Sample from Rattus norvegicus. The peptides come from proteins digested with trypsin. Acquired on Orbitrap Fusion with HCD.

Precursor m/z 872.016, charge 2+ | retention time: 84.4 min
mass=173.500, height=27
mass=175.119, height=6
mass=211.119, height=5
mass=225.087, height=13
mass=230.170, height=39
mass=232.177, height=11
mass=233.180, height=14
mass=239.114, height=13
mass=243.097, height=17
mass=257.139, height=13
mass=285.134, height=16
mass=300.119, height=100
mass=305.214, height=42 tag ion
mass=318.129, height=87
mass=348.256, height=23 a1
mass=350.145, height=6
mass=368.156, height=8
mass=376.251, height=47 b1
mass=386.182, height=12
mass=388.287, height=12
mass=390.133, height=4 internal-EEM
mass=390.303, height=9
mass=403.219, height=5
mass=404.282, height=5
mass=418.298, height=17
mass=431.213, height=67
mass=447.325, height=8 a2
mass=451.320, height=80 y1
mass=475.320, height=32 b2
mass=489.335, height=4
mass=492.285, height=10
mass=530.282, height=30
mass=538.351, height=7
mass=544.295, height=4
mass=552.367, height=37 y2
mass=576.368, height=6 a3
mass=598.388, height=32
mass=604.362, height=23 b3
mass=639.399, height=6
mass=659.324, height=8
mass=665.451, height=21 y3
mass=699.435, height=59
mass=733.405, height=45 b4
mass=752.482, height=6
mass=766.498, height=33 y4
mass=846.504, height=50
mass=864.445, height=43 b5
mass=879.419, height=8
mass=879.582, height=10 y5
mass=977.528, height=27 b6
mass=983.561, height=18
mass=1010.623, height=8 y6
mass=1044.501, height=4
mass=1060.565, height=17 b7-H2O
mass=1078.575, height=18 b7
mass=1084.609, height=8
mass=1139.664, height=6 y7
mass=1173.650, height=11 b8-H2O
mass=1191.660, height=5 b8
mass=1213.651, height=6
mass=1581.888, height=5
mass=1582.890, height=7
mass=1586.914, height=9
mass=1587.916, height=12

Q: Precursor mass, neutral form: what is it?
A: M = (m/z − 1.00728) × 2 = 1742.017 Da.

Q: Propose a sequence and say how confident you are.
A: [+304.2071]-AVEEMITITK[+304.2071]
Reliability: secure, 99%

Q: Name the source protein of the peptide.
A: Neurofilament medium polypeptide (Nefm, P12839), residues 673 to 682.

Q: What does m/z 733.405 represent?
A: The m/z 733.405 peak is b4, meaning the first 4 residues (AVEE), charge 1+.

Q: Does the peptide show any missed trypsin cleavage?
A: Zero missed sites.